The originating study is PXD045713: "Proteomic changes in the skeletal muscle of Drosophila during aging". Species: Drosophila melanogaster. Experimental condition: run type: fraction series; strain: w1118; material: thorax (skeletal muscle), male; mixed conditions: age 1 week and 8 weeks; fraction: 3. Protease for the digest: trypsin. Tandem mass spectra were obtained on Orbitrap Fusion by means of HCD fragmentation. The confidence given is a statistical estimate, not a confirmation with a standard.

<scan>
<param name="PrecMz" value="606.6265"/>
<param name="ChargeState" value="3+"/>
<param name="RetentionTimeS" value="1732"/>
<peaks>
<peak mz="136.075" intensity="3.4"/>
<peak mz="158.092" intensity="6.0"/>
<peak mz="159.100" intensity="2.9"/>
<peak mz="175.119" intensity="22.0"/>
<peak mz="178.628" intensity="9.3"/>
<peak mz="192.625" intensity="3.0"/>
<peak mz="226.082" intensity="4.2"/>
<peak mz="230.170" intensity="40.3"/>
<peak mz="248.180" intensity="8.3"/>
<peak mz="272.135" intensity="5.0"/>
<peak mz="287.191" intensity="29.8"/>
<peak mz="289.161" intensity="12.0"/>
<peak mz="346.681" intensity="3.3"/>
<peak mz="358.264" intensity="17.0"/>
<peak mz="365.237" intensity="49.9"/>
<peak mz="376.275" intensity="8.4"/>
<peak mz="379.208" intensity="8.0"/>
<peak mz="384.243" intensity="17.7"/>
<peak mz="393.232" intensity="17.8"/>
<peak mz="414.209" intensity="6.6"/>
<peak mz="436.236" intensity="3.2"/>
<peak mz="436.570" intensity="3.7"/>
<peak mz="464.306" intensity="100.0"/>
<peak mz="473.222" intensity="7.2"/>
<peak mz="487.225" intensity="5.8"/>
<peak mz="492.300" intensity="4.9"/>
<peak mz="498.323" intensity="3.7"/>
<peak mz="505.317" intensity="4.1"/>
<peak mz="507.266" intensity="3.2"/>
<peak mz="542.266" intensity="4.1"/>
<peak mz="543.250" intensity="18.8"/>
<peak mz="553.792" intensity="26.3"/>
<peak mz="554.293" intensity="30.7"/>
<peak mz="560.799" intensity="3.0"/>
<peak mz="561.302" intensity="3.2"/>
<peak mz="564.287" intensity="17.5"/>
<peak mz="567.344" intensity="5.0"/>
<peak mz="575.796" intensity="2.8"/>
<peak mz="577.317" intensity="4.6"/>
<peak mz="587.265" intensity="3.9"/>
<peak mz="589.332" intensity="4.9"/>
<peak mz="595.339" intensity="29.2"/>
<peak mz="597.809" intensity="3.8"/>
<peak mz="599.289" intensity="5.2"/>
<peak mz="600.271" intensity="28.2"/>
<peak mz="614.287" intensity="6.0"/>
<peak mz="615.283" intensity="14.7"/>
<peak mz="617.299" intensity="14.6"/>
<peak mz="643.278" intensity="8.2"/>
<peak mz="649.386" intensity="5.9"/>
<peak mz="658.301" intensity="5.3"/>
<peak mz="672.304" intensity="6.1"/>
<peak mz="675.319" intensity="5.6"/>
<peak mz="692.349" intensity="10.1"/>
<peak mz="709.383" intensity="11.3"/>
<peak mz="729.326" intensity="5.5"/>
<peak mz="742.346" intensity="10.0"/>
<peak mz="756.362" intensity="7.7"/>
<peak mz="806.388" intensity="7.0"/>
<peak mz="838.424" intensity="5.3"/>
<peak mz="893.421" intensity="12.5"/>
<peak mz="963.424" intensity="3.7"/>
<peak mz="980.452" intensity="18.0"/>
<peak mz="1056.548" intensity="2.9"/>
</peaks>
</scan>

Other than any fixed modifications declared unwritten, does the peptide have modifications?
Yes, the peptide bears a TMT 6/10/11-plex tag on the N-terminus.

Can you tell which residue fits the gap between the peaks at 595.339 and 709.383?
The residue mass of asparagine (N) is 114.043, which matches the gap of 114.044.

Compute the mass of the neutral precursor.
1816.858 Da, calculated as (m/z − 1.00728) × 3.

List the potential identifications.
- (tmt)-GPPNNESSNQGQGFR - 99%

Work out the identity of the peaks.
| m/z | ion |
|---|---|
| 158.092 | y_1-NH3 |
| 175.119 | y_1 |
| 230.170 | intact tag |
| 287.191 | b_1 |
| 346.681 | y_6++ |
| 379.208 | y_3 |
| 384.243 | b_2 |
| 507.266 | y_4 |
| 564.287 | y_5 |
| 567.344 | a_4 |
| 595.339 | b_4 |
| 675.319 | y_6-NH3 |
| 692.349 | y_6 |
| 709.383 | b_5 |
| 806.388 | y_7 |
| 838.424 | b_6 |
| 893.421 | y_8 |
| 963.424 | y_9-NH3 |
| 980.452 | y_9 |

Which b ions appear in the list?
b1, b2, b4, b5 and b6.

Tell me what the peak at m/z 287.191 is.
The signal at m/z 287.191 corresponds to b_1, namely the first residue (G), charge 1+.

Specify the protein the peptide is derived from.
FI21105p1 (CG7903-RA, M4YQ43), residues 179 to 193; it is shared, with other genes numbering 1.